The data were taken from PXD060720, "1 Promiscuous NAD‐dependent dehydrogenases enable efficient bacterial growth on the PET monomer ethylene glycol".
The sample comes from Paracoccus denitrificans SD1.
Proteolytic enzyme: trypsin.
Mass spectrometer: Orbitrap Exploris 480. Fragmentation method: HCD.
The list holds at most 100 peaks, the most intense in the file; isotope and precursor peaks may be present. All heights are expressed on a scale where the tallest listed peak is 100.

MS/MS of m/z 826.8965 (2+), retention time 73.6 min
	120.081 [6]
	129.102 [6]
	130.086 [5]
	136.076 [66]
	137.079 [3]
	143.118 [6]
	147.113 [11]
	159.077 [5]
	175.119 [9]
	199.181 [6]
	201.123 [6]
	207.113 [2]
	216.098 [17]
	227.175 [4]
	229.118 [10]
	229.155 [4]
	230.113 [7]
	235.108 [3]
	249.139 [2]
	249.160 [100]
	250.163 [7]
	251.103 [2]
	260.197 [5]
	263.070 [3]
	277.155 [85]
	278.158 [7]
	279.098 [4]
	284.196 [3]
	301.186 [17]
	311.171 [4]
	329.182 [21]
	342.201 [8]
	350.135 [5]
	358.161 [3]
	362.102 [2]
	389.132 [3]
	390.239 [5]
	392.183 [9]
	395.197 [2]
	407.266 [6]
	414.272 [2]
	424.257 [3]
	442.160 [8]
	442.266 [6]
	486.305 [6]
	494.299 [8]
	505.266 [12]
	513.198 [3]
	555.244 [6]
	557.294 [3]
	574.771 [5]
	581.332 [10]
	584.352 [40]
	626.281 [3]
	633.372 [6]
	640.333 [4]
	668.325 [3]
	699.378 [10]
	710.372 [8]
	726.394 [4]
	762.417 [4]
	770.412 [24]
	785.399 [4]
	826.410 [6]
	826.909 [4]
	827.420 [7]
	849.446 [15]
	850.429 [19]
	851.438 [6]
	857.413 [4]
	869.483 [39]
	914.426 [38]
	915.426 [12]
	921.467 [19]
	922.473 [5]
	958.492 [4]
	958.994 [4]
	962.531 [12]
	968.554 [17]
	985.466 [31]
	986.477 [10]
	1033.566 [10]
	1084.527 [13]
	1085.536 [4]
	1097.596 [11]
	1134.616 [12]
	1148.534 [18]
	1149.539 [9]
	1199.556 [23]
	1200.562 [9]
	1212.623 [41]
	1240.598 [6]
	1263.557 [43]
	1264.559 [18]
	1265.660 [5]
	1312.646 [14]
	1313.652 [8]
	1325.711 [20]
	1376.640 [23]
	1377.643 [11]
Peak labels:
immonium F: 120.081
y1-H2O: 129.102
y1-NH3: 130.086
immonium Y: 136.076
immonium Y M+1: 137.079
y1: 147.113
int. LI-CO: 199.181
int. ID-CO: 201.123
int. YA-CO: 207.113
int. LI: 227.175
int. ID: 229.118
int. YA: 235.108
a2: 249.160
a2 M+1: 250.163
int. DY-CO: 251.103
y2: 260.197
b2: 277.155
b2 M+1: 278.158
int. DY: 279.098
int. LID: 342.201
int. DYA: 350.135
b3: 390.239
int. IDY: 392.183
y3: 407.266
y4: 494.299
b4: 505.266
y10²⁺: 574.771
y5: 581.332
a5: 640.333
b5: 668.325
y6: 710.372
y8-CH4SO: 850.429
y8-CH4SO M+1: 851.438
y7: 857.413
y8: 914.426
y8 M+1: 915.426
y9-CH4SO: 921.467
y9-CH4SO M+1: 922.473
y9: 985.466
y9 M+1: 986.477
y10-CH4SO: 1084.527
y10-CH4SO M+1: 1085.536
y10: 1148.534
y10 M+1: 1149.539
y11-CH4SO: 1199.556
y11-CH4SO M+1: 1200.562
y11: 1263.557
y11 M+1: 1264.559
y12-CH4SO: 1312.646
y12-CH4SO M+1: 1313.652
y12: 1376.640
y12 M+1: 1377.643
Top hit: YLIDYAGM(ox)ESSFLK
Estimated probability: 99%
Mods: oxidation on M8
Molecular formula: C76H113N15O24S
Monoisotopic mass: 1651.7804 Da
Precursor error: -1.2 ppm
Matched intensity: 63%
Bond coverage: 12 of 13
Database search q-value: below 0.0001
Source protein: Extracellular solute-binding protein, family 5 (Pden_1248, A1B1F9)
Precursor neutral mass: 1651.778 Da
Order taken from the database: Y1-L2
Apparently also in the isolation window: SAGLIDEVVADPVAAAR (2+), giving b2 159.077, y1 175.119, b3 216.098, b4 329.182, b5 442.266, b6 557.294, y6 584.352, y7 699.378, y8 770.412, b8 785.399, y9 869.483, y10 968.554, y11 1097.596, y12 1212.623, y13 1325.711